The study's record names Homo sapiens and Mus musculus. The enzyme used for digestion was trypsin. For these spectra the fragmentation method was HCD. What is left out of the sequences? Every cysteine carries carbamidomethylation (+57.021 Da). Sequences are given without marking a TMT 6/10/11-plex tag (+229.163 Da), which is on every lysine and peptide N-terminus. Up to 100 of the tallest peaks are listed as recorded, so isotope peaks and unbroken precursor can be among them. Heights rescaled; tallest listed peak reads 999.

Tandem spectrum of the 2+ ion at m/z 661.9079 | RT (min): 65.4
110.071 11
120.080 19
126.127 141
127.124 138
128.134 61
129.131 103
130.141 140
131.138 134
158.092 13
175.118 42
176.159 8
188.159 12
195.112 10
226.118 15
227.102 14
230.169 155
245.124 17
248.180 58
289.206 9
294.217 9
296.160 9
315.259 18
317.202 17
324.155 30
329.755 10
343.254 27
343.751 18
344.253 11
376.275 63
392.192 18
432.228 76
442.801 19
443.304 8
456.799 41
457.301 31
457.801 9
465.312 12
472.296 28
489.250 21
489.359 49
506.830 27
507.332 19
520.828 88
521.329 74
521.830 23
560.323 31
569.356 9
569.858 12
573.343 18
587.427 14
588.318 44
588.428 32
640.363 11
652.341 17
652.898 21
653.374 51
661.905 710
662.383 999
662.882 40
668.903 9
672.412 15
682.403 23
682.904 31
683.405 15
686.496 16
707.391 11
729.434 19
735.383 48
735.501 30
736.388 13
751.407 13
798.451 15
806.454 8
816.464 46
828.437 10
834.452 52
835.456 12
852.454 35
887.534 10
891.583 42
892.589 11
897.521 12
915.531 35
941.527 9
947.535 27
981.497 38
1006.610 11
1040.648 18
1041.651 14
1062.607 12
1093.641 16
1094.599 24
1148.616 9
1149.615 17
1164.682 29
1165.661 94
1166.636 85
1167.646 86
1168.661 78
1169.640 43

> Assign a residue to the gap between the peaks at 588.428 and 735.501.
Between the peaks lies a gap of 147.073, matching phenylalanine (F), for which the residue mass is 147.068.

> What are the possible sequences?
SDGVFVLK, probability 99%

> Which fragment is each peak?
120.080	immonium F
126.127	reporter ion
127.124	reporter ion
128.134	reporter ion
129.131	reporter ion
130.141	reporter ion
131.138	reporter ion
230.169	cleaved tag
289.206	a1
317.202	b1
376.275	y1
432.228	b2
489.250	b3
489.359	y2
560.323	a4
588.318	b4
588.428	y3
652.898	parent-H2O^2+
661.905	parent^2+
707.391	a5
735.383	b5
735.501	y4
736.388	b5 13C
806.454	a6
834.452	b6
835.456	b6 13C
891.583	y6
892.589	y6 13C
947.535	b7
1006.610	y7

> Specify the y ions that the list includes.
y1, y2, y3, y4, y6 and y7.